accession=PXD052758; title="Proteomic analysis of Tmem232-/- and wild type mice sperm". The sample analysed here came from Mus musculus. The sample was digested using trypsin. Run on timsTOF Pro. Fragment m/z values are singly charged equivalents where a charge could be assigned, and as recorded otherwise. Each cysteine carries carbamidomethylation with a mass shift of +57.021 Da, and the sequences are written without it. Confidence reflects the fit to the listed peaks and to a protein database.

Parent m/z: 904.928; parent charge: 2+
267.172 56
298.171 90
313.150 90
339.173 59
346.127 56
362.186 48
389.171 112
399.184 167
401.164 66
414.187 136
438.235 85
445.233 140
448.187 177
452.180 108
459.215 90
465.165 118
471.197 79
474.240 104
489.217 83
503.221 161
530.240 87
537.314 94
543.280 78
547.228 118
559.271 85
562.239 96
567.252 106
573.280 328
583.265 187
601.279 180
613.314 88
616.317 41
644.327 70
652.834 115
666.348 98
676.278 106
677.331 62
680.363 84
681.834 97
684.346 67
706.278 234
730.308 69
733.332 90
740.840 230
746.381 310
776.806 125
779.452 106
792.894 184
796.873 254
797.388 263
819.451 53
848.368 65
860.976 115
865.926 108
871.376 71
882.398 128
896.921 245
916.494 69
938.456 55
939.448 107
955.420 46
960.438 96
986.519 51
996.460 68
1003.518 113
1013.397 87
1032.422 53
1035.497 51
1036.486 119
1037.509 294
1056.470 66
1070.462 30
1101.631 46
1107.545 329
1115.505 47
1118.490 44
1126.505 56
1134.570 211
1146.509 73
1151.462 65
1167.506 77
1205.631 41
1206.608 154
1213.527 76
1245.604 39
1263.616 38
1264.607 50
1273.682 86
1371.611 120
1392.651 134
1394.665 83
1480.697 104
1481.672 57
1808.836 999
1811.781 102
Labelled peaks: p 1808.836, y9 1134.570, b4-18 399.184, y11 1392.651, b12 1371.611, y8 1003.518, y5 666.348, y9-17^2 559.271, y3 438.235, y7 916.494, b13-18 1481.672, y10-18 1245.604, y10 1263.616
Best hit: SELSEEMSHLEVQYK
Match confidence: 90%
Mods: none; Molecular formula: C77H121N19O29S; Explained intensity: 20%; Cleavages seen: 7 of 14; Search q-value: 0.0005; Source protein: Cation channel sperm-associated protein 2 (Catsper2, A2ARP9); Residues: 347-361; Organism: Mus musculus; Measured neutral mass: 1807.841 Da; Order not fixed by the main ion series: S1-S4, H9-L10, E11-V12, Q13-K15